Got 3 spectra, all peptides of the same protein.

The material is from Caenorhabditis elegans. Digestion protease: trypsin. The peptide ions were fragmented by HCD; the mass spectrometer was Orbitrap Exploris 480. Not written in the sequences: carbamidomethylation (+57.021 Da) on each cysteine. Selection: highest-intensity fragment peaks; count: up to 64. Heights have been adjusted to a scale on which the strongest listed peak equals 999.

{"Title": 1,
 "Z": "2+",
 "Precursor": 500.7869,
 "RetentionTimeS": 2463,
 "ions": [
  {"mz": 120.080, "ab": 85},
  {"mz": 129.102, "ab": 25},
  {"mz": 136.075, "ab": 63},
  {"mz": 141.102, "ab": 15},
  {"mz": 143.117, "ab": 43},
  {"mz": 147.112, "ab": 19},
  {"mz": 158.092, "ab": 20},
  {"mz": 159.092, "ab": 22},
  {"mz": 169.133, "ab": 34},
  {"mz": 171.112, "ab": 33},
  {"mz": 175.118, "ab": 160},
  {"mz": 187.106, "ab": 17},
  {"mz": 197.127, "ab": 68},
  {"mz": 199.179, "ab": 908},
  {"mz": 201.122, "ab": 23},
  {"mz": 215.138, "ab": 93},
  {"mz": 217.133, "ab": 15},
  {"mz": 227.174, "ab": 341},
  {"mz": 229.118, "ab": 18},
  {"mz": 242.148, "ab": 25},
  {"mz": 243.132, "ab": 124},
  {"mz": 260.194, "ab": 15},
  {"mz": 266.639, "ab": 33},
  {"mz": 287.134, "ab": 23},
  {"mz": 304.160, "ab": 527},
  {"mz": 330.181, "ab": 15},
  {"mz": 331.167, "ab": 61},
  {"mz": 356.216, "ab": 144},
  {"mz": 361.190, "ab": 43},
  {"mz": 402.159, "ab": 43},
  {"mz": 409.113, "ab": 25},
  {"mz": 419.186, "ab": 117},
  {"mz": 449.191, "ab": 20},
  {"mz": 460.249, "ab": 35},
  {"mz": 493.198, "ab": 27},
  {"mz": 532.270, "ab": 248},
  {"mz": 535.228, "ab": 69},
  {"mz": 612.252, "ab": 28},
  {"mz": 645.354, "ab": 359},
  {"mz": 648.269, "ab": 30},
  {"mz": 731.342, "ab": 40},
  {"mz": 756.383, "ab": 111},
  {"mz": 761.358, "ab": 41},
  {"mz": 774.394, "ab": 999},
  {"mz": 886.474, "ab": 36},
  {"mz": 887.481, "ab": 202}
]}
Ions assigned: y(1)+ +R (175.118); y(2)+ +E (304.160); y(3)+ +D (419.186); y(4)+ +I (532.270); y(4)++ (266.639); y(5)+ +I (645.354); y(6)+ +E (774.394); y(7)+ +L (887.481); b(2)+ +LL (227.174); b(3)+ +E (356.216); y(1)-NH3+ (158.092); y(2)-NH3+ (287.134); y(3)-NH3+ (402.159); y(6)-H2O+ (756.383); a(2)+ (199.179); internal ID-CO (201.122); internal LE-CO (215.138); internal ID (229.118); internal LE (243.132)
Best match: LLEIIDER (secure)

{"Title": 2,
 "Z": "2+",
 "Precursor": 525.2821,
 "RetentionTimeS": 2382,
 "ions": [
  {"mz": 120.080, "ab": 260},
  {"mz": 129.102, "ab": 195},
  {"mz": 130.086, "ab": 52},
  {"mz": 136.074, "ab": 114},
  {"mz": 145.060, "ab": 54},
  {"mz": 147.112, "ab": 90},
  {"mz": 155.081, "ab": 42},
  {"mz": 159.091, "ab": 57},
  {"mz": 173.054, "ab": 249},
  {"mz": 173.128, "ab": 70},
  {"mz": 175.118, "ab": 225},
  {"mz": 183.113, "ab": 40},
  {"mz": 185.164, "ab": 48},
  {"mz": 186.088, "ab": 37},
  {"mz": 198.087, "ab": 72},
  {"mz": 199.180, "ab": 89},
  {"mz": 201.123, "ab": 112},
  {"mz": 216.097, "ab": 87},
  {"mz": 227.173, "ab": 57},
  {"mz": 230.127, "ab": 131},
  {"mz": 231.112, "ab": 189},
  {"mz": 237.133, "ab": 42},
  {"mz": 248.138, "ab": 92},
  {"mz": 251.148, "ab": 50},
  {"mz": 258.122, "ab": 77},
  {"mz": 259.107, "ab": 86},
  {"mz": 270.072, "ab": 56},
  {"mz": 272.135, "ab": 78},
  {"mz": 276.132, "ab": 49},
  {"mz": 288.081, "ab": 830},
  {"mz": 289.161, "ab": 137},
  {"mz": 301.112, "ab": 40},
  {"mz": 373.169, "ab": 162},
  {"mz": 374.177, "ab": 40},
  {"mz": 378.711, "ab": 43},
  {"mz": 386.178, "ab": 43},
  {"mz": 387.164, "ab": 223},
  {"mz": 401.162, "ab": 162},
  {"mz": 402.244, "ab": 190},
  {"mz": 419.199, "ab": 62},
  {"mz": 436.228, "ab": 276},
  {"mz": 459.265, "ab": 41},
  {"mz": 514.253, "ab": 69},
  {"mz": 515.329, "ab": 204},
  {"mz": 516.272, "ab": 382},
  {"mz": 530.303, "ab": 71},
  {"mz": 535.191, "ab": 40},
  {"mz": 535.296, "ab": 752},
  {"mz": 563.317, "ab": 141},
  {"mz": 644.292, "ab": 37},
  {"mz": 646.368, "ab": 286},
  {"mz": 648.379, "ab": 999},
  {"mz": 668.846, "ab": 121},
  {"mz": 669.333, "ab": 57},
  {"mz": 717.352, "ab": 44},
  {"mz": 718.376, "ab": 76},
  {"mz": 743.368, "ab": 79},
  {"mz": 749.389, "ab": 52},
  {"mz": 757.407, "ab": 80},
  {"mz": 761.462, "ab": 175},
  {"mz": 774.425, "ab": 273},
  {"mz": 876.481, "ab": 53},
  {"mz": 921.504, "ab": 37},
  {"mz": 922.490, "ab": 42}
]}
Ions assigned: y(1)+ +R (175.118); y(2)+ +N (289.161); y(3)+ +L (402.244); y(4)+ +L (515.329); y(5)+ +M (646.368); y(6)+ +Q (774.425); y(7)+ +F (921.504); b(2)+ +QF (276.132); y(2)-NH3+ (272.135); y(6)-NH3+ (757.407); b(2)-H2O+ (258.122); b(2)-NH3+ (259.107); b(3)-H2O+ (386.178); b(3)-NH3+ (387.164); a(2)+ (248.138); p-H2O++ (516.272); imm F (120.080)
Best match: QFQMLLNR (secure)

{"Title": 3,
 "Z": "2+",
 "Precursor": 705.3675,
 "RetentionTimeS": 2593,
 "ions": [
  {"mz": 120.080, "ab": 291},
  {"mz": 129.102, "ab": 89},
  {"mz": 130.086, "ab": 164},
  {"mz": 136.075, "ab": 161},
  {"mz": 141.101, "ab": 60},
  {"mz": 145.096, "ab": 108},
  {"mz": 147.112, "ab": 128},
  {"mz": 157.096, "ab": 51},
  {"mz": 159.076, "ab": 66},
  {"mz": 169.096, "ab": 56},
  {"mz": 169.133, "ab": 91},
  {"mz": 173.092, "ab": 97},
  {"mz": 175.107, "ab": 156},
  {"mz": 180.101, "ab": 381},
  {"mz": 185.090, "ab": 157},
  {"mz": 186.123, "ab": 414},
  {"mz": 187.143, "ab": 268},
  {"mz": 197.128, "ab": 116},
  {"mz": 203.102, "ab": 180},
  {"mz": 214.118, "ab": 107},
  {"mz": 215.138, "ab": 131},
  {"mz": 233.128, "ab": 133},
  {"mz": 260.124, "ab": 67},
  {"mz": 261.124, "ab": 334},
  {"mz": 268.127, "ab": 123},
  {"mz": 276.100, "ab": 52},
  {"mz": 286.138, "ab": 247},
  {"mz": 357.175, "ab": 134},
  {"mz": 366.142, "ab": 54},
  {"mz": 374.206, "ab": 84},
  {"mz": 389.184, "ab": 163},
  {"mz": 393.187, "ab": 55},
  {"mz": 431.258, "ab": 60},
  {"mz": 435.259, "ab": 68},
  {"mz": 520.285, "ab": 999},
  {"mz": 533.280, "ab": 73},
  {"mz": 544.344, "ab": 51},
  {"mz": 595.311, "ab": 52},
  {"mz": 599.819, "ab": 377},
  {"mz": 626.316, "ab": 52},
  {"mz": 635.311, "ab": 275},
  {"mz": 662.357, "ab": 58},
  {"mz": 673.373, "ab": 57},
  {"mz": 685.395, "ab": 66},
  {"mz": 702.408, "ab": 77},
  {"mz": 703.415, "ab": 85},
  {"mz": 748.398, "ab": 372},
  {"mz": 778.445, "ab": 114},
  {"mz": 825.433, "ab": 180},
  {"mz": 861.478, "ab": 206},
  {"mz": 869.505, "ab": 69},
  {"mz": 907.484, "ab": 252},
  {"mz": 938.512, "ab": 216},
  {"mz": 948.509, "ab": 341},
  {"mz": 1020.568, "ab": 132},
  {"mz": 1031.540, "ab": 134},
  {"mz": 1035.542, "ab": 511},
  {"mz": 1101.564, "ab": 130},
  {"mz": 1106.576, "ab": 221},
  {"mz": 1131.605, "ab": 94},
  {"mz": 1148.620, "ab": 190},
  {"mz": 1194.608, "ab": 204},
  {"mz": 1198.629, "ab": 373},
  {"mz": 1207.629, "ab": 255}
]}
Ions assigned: y(4)+ (520.285); y(5)+ +D (635.311); y(6)+ +L (748.398); y(7)+ +L (861.478); y(8)+ +S (948.509); y(9)+ +S (1035.542); y(10)+ +A (1106.576); y(11)+ +T (1207.629); b(2)+ +TT (203.102); y(11)-H2O++ (595.311); b(2)-H2O+ (185.090); b(3)-H2O+ (286.138); b(4)-H2O+ (357.175); a(2)+ (175.107); internal TAS (260.124); imm F (120.080)
Best match: TTTASSLLDPTFR (secure)

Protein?
Small Nuclear RNA (snRNA) Associated protein (sna-2, Q94050).

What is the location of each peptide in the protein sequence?
QFQMLLNR (55-62), LLEIIDER (267-274), TTTASSLLDPTFR (598-610).

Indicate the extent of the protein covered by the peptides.
Coverage by residue: 29 of 663 (4%).